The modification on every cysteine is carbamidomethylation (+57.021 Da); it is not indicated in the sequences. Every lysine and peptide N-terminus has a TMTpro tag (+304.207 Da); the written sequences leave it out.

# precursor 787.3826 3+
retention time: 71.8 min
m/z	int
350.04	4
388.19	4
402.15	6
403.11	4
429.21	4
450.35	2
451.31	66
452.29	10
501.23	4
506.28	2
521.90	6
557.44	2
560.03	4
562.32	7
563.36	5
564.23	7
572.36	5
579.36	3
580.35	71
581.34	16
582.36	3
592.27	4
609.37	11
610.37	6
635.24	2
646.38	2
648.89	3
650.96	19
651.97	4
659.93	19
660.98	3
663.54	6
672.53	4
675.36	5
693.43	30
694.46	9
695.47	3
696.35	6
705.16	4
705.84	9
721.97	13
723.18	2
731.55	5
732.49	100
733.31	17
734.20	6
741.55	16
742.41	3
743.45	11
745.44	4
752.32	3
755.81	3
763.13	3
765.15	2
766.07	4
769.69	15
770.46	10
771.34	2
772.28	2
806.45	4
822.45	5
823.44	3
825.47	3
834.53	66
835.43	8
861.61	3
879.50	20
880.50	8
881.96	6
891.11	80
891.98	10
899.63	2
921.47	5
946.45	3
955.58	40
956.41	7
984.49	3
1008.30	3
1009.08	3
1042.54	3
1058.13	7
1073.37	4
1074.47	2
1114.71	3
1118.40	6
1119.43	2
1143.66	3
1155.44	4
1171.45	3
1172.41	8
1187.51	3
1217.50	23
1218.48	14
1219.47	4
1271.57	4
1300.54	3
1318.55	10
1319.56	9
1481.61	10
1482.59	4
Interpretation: CDYMDEVTYGELEK - firm
Elemental formula: C90[13C]14H160N18[15N]4O35S2; Monoisotopic mass: 2359.1209 Da; Precursor error: +2.1 ppm; Intensity explained: 70%; Observed mass: 2359.126 Da; Residues the ladder does not order: C1-Y3, M4-E6
Marked peaks:
m/z 451.31: y1
m/z 580.35: y2
m/z 693.43: y3
m/z 822.45: y4
m/z 879.50: y5
m/z 1042.54: y6
m/z 1143.66: y7
m/z 572.36: y7^2
m/z 743.45: b3
m/z 1118.40: b6
m/z 1217.50: b7
m/z 609.37: b7^2
m/z 1318.55: b8
m/z 659.93: b8^2
m/z 1481.61: b9
m/z 741.55: b9^2
m/z 769.69: b10^2
m/z 834.53: b11^2
m/z 955.58: b13^2
m/z 1300.54: b8-H2O
m/z 650.96: b8-H2O^2
m/z 732.49: b9-H2O^2
m/z 891.11: y12^2 or b12^2
m/z 452.29: y1 M+1
m/z 581.34: y2 M+1
m/z 694.46: y3 M+1
m/z 823.44: y4 M+1
m/z 880.50: y5 M+1
m/z 1119.43: b6 M+1
m/z 1218.48: b7 M+1
m/z 1319.56: b8 M+1
m/z 1482.59: b9 M+1

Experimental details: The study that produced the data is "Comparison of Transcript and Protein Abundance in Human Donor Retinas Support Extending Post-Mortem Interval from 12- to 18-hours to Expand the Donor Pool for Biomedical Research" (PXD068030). The sample was sourced from Homo sapiens. Sample conditions: material: retina (macular punch inferior to fovea); mixed in multiplex: post-mortem interval 12 h and 18 h, 7 donors; fraction: high pH fraction 20% acetonitrile. The digest was prepared with trypsin. Acquired on Orbitrap Eclipse with CID. Fragment tolerance: 0.5 m/z.